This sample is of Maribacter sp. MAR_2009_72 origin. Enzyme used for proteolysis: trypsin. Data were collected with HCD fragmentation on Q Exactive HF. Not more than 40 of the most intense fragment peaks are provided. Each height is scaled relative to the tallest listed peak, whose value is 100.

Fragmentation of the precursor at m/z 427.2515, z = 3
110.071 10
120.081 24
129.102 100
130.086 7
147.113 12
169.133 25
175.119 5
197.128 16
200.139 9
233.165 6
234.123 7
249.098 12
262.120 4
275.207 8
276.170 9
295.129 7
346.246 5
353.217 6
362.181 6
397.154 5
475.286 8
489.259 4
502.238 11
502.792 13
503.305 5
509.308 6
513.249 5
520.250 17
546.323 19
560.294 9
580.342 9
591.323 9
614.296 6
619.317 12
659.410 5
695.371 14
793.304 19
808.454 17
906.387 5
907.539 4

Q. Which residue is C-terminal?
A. K (lysine).

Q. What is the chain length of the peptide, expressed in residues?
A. The peptide is 11 residues long.

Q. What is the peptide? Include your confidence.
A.
- FKPVIDASFKK (prob. 99%)

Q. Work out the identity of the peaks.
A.
| m/z | ion |
|---|---|
| 120.08 | imm. F |
| 129.10 | y1-H2O |
| 130.09 | y1-NH3 |
| 147.11 | y1 |
| 275.21 | y2 |
| 276.17 | b2 |
| 502.79 | y9^2 |
| 509.31 | y4 |
| 580.34 | y5 |
| 695.37 | y6 |
| 808.45 | y7 |

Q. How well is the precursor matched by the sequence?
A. The calculated m/z equals 427.2518; accordingly, the error equals -0.7 ppm.